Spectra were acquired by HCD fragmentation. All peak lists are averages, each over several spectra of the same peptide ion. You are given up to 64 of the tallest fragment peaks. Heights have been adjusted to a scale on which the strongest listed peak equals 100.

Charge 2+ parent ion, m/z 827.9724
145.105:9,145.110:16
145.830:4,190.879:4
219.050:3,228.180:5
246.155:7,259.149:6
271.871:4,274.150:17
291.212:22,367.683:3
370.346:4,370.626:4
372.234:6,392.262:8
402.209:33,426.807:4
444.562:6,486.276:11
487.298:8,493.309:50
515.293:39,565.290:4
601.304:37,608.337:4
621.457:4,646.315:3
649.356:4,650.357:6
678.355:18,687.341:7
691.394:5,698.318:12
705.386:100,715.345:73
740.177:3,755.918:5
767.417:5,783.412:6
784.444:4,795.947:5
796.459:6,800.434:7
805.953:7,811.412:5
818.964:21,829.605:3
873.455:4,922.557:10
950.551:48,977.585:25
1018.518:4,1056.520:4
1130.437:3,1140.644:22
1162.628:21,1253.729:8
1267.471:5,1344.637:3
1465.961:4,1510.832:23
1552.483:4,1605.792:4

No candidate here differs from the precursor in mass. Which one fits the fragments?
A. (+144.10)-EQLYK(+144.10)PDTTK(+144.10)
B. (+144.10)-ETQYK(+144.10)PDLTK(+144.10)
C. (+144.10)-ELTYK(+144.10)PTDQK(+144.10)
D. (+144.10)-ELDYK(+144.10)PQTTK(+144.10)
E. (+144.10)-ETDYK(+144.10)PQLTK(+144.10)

Answer: A ((+144.10)-EQLYK(+144.10)PDTTK(+144.10)). Totals of matched b and y ions: 15 for A, 4 for B, 3 for C, 6 for D and 4 for E.

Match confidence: 99%
Identified fragments:
  145.11 tag ion
  246.16 a1
  274.15 b1
  291.21 y1
  392.26 y2
  402.21 b2
  487.30 a3
  493.31 y3
  515.29 b3
  608.34 y4
  650.36 a4
  678.36 b4
  691.39 y9++
  705.39 y5
  818.96 precursor-H2O++
  922.56 a5
  950.55 b5
  977.59 y6
  1140.64 y7
  1162.63 b7
  1253.73 y8